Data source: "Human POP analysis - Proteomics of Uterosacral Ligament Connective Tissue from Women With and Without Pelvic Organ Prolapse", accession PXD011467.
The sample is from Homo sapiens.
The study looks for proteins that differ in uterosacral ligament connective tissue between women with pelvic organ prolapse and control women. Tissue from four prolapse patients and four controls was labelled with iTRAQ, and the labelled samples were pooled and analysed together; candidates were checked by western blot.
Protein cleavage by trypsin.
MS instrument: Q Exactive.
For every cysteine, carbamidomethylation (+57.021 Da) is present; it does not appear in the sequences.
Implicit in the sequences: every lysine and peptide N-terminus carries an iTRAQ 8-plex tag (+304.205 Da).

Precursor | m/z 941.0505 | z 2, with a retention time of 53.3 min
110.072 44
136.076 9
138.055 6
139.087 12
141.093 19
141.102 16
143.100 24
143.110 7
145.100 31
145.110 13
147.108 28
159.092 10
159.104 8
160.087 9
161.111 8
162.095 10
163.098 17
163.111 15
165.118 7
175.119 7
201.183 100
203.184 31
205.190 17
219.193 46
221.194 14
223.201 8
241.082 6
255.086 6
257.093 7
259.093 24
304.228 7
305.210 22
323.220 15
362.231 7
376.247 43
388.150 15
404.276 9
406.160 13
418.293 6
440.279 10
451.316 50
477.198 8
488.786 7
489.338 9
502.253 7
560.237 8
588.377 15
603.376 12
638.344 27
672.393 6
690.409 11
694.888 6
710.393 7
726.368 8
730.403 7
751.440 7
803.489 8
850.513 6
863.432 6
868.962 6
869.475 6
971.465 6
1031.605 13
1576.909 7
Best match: ALNSIIDVYHK
Conf.: 0.99
Modified residues: only the fixed ones
Error: -6.2 ppm
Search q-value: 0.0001
Measured neutral mass: 1880.086 Da
Peak annotations: 451.32 is y1, 588.38 is y2, 751.44 is y3, 850.51 is y4, 376.25 is b1, 489.34 is b2, 603.38 is b3, 690.41 is b4, 803.49 is b5, 1031.61 is b7, 672.39 is b4-H2O, 110.07 is H immonium, 136.08 is Y immonium